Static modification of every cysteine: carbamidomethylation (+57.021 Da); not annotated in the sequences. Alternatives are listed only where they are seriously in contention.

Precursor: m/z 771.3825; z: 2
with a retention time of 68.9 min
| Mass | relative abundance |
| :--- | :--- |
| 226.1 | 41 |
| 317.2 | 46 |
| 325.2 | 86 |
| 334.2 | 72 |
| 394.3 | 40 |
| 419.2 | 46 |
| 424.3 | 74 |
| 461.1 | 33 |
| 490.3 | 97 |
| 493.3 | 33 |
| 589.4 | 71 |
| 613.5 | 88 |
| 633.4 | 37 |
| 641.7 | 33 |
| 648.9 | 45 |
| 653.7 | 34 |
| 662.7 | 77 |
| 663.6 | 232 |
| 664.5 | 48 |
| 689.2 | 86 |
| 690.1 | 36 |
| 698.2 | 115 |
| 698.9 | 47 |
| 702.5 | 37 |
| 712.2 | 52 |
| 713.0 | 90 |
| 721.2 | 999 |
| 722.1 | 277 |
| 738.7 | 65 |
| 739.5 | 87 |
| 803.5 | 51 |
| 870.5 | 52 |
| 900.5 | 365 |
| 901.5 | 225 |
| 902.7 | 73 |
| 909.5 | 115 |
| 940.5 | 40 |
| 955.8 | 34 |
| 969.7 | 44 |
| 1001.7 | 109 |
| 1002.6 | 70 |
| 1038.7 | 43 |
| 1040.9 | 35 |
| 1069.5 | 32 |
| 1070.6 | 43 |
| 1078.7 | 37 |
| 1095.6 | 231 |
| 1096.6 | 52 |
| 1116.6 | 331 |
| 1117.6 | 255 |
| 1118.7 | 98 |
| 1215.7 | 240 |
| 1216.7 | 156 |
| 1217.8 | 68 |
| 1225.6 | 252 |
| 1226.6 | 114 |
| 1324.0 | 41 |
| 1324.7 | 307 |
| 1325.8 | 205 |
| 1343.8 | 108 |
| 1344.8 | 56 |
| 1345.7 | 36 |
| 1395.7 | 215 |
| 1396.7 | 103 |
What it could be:
* FADIGEGLHEGVVAQ | 99%
Chemical formula: C68H104N18O23; Monoisotopic mass: 1540.7522 Da; Precursor error: -1.1 ppm; Explained intensity: 31%; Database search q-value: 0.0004; Neutral mass: 1540.750 Da; Cleavage: one end was not made by the enzyme; Stretches of unproven order: F1-D3, G7-L8, G11-V12
Fragment assignments: 317.2 y3 +VAQ | 739.5 y7 | 909.5 y9 +GL | 1038.7 y10 +E | 1095.6 y11 +G | 334.2 b3 +FAD | 633.4 b6 +IGE | 803.5 b8 +GL | 940.5 b9 +H | 1069.5 b10 +E | 1225.6 b12 +GV | 613.5 b12(2+) | 1324.7 b13 +V | 1395.7 b14 +A | 419.2 a4 | 698.2 y14(2+) or b14(2+) | 1096.6 y11 13C | 1226.6 b12 13C | 1325.8 b13 13C | 1396.7 b14 13C

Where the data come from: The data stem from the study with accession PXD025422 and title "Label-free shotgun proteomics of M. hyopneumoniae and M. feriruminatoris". Species listed for the study: Mesomycoplasma hyopneumoniae 232 and Mycoplasma feriruminatoris. The sample: strain: 232; material: cells; medium: Hayflick medium without glucose with 0.5% sodium pyruvate; time: 48 h growth. Digestion: trypsin. Instrument used: LTQ Orbitrap Velos. Fragmentation used: CID. Fragment m/z values are accurate only to about 0.5.